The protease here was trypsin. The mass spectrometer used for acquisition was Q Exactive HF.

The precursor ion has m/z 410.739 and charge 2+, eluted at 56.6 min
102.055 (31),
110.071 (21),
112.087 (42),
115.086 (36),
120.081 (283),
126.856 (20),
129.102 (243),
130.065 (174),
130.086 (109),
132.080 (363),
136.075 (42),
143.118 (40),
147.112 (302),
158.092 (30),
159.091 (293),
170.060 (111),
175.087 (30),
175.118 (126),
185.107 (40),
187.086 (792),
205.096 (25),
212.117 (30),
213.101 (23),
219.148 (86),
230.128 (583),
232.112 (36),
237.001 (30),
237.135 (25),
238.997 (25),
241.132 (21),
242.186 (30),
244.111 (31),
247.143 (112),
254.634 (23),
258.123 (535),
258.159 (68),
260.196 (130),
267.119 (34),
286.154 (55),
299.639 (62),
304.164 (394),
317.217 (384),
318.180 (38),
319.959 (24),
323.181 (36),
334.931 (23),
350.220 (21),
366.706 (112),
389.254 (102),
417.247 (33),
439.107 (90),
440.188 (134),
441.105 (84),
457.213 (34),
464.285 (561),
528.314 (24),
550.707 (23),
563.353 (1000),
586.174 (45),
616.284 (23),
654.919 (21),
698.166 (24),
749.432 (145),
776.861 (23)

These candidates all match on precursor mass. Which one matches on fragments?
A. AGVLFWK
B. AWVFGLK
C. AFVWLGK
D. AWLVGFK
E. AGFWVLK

B, sequence AWVFGLK.

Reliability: very high, 99%
Fragment assignments:
F immonium: 120.081
y1-H2O: 129.102
y1-NH3: 130.086
y1: 147.112
W immonium: 159.091
internal-FG: 205.096
internal-VF-CO: 219.148
a2: 230.128
y2-H2O: 242.186
internal-VF: 247.143
b2: 258.123
internal-WV-CO: 258.159
y2: 260.196
internal-WV: 286.154
internal-VFG: 304.164
y3: 317.217
internal-FGL: 318.180
y6-NH3 2+: 366.706
internal-VFGL: 417.247
y4: 464.285
y5: 563.353
y6: 749.432